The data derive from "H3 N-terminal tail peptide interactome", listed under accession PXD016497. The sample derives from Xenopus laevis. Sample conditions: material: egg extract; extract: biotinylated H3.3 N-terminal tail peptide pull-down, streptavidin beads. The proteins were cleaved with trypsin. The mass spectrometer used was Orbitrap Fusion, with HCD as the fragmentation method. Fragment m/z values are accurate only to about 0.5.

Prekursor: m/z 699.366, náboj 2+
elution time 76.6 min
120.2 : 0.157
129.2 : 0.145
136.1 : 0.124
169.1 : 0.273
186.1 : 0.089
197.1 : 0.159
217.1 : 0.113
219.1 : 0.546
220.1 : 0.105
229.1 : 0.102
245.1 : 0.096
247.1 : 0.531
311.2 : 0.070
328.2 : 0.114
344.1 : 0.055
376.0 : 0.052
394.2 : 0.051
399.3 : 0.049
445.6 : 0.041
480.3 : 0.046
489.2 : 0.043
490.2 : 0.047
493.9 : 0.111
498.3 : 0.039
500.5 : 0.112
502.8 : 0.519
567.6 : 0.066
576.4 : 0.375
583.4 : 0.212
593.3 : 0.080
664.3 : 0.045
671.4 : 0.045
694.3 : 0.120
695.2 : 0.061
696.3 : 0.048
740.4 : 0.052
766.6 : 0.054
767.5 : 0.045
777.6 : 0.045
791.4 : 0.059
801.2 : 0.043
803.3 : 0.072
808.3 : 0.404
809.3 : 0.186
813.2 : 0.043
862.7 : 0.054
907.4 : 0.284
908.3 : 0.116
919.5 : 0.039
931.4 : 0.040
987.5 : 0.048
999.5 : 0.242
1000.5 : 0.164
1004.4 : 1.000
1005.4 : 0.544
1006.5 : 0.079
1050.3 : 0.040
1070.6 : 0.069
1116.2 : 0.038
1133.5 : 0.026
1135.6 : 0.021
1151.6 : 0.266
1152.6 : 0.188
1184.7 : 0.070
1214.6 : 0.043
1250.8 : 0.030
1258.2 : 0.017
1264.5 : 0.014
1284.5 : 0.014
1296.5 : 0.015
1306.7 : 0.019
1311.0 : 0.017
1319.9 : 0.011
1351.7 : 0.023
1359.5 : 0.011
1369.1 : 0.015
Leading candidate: FVFPVNTCLTTR
ID confidence: high, 99%
Could also be: none close
Molecular formula: C64H100N16O17S | Monoisotopic mass: 1396.7173 Da | Order not fixed by the main ion series: F1-V2, L9-R12
Peak annotations: a2 219.1, b2-H2O 229.1, b2 247.1, b3-H2O 376.0, b3 394.2, y4 490.2, y9-H2O^2 493.9, y9^2 502.8, y10^2 576.4, y5 593.3, y6 694.3, y6+i 695.2, y7-NH3 791.4, y7 808.3, y7+i 809.3, y8 907.4, y9-NH3 987.5, y9 1004.4, y9+i 1005.4, y10-H2O 1133.5, y10 1151.6, y10+i 1152.6